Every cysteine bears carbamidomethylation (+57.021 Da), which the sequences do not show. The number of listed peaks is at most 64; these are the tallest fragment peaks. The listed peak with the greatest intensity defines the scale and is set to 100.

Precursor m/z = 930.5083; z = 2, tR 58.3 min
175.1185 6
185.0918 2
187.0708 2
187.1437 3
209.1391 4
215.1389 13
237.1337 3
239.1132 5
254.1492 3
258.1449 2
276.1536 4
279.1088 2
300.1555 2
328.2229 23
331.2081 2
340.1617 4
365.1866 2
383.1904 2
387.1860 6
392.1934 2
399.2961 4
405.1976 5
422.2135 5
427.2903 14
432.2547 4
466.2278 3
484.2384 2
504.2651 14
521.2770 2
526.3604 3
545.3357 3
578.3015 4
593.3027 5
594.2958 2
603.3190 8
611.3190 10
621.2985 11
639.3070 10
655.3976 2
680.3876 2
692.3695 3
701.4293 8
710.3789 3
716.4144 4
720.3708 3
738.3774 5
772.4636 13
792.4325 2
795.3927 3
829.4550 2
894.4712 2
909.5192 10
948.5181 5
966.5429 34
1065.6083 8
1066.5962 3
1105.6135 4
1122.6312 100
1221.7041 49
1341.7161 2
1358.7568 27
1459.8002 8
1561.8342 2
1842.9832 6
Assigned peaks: y1 (175.1185), y3 (331.2081), y4 (432.2547), y5 (545.3357), y7 (701.4293), y8 (772.4636), y9 (909.5192), y10 (966.5429), y11 (1065.6083), y12 (1122.6312), y13 (1221.7041), y14 (1358.7568), y15 (1459.8002), b2 (187.0708), b3 (300.1555), b6 (639.3070), b7 (738.3774), b8 (795.3927), b9 (894.4712), y12-NH3 (1105.6135), y14-NH3 (1341.7161), b4-H2O (383.1904), b5-H2O (484.2384), b6-H2O (621.2985), b7-H2O (720.3708), a7 (710.3789), internal-IT-CO (187.1437), internal-HV-CO (209.1391), internal-IT (215.1389), internal-HV (237.1337), internal-TH (239.1132), internal-TGV (258.1449), internal-TTH (340.1617)
Best hit: EGITTHVGVGHAGVITGVR
Estimated probability: 99%
Not ruled out: none in contention
PTMs: none; Monoisotopic mass: 1859.0013 Da; Error: +0.4 ppm; Bond coverage: 15 of 18; From protein: Cilia- and flagella-associated protein 52 (g.14670, A0A1B6GZ07); Location: 616-634; Precursor neutral mass: 1859.002 Da; Stretches of unproven order: E1-G2, G13-V14, G17-V18

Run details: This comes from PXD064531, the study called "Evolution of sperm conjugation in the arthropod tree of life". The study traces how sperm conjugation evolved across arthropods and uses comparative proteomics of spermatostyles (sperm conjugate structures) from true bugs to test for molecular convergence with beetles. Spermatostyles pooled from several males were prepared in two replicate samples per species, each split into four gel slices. Sample details: organism: Cuerna striata; material: spermatostyles (pooled from several males); extract: SDS-PAGE gel slice, in-gel tryptic digest; fraction: gel slice 2. Proteolysis was carried out with trypsin. The experiment used Orbitrap Fusion Lumos as its mass spectrometer.